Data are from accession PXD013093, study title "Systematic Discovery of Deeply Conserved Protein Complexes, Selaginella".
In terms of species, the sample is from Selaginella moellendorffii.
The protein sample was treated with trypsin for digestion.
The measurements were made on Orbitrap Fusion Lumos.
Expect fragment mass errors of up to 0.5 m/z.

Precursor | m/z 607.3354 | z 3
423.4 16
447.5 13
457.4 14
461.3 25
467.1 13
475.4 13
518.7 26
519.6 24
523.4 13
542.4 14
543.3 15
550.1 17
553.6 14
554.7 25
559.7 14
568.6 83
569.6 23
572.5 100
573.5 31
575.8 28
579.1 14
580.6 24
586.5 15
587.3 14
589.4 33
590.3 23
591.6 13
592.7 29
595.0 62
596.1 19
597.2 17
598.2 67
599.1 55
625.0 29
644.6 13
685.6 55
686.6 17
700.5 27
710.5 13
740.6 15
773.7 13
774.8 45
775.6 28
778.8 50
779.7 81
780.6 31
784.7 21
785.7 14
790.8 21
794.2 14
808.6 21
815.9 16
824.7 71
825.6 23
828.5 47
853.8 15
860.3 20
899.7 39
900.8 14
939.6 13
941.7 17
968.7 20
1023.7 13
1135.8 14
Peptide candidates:
- LIHSGGQDLDVLPIGASK	90%
Mods: none | Chemical formula: C80H134N22O26 | Intensity explained: 26% | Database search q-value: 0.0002 | Residues the ladder does not order: L1-D8, I14-A16, S17-K18
Identified fragments:
  475.4 y5
  572.5 y6
  784.7 y8
  899.7 y9
  808.6 b8
  1135.8 b11
  568.6 b11^2
  625.0 b12^2
  794.2 b16^2
  457.4 y5-H2O
  685.6 y7 or y14^2
  573.5 y6 iso1
  900.8 y9 iso1